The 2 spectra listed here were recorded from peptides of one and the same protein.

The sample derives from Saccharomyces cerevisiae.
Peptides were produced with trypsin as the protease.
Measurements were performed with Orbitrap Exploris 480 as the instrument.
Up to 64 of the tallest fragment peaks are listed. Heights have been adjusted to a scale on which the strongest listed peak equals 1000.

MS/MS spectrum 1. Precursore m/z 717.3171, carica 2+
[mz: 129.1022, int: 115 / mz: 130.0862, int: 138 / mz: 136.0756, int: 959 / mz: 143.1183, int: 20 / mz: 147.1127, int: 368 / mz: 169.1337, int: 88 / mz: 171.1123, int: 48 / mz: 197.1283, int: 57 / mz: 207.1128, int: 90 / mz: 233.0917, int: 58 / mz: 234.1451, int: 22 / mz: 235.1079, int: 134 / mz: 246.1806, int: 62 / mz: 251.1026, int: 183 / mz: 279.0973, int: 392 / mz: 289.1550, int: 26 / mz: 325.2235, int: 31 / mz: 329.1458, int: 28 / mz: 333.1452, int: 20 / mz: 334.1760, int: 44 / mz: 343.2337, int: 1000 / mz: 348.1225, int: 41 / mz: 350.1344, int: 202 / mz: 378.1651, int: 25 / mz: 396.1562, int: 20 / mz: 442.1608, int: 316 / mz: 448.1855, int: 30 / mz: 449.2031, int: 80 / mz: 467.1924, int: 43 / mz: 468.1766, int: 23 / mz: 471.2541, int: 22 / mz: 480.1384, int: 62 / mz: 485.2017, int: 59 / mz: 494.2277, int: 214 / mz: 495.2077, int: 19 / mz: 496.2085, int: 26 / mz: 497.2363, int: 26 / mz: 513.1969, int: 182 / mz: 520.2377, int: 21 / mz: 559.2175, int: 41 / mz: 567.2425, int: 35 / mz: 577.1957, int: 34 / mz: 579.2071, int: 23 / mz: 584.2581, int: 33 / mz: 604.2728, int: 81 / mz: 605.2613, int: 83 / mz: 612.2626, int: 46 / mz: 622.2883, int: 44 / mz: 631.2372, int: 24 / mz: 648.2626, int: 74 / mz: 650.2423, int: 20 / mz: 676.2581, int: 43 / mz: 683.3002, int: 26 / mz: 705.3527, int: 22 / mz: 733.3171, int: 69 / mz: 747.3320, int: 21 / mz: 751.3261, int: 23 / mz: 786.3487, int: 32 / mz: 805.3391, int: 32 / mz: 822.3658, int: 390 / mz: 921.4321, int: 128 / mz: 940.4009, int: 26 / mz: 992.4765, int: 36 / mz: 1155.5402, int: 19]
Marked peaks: {"147.11": "y1", "246.18": "y2", "343.23": "y3", "494.23": "y4", "622.29": "y5", "751.33": "y6", "822.37": "y7", "921.43": "y8", "992.48": "y9", "1155.54": "y10", "279.10": "b2", "442.16": "b3", "513.20": "b4", "612.26": "b5", "683.30": "b6", "940.40": "b8", "129.10": "y1-H2O", "130.09": "y1-NH3", "325.22": "y3-H2O", "605.26": "y5-NH3", "733.32": "y6-H2O", "805.34": "y7-NH3", "251.10": "a2", "485.20": "a4", "143.12": "internal AV-CO", "169.13": "internal PV-CO", "171.11": "internal AV", "197.13": "internal PV", "207.11": "internal YA-CO", "235.11": "internal YA", "329.15": "internal AEQ", "334.18": "internal YAV", "348.12": "internal C[+47.9847]PV", "350.13": "internal DYA", "449.20": "internal DYAV", "480.14": "internal AEQC[+47.9847]", "136.08": "imm(Y)"}
Peptide candidates:
- YDYAVAEQC[+47.9847]PVK: 90%

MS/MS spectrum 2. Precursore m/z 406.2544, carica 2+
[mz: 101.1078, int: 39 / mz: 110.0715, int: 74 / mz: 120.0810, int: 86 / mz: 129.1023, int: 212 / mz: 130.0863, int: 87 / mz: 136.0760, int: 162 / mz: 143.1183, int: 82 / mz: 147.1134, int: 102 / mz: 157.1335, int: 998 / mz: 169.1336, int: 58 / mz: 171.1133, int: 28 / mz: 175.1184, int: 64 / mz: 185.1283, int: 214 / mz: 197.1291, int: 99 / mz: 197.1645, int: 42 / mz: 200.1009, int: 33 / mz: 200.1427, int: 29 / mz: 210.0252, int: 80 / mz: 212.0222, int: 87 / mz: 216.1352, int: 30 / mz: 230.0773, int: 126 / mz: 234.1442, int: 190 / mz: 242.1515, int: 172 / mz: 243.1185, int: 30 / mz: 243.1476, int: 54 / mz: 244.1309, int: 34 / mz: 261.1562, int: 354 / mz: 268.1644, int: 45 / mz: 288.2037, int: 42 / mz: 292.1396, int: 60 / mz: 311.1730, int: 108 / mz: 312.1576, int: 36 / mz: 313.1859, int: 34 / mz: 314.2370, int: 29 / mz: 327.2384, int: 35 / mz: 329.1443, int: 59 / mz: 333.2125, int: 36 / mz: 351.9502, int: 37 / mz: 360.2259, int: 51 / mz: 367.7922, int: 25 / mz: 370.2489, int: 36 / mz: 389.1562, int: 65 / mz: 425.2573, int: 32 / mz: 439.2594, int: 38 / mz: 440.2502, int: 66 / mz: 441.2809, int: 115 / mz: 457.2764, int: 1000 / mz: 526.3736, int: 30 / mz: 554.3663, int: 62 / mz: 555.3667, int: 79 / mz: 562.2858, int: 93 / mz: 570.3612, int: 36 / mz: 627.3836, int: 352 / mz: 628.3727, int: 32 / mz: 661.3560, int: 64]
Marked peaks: {"147.11": "y1", "261.16": "y2", "360.23": "y3", "457.28": "y4", "570.36": "y5", "627.38": "y6", "185.13": "b2", "242.15": "b3", "129.10": "y1-H2O", "130.09": "y1-NH3", "243.15": "y2-H2O", "244.13": "y2-NH3", "440.25": "y4-NH3", "157.13": "a2", "143.12": "internal IG-CO", "169.13": "internal PV-CO", "171.11": "internal IG", "197.13": "internal PV", "268.16": "internal GIP", "311.17": "internal PVN", "101.11": "imm(K)"}
Peptide candidates:
- AIGIPVNK: 99%

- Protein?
  Cytochrome b-c1 complex subunit 2, mitochondrial (QCR2, P07257).

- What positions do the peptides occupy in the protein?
  YDYAVAEQCPVK (129-140), AIGIPVNK (240-247).

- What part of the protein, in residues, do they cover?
  A total of 20 of 368 residues (5%).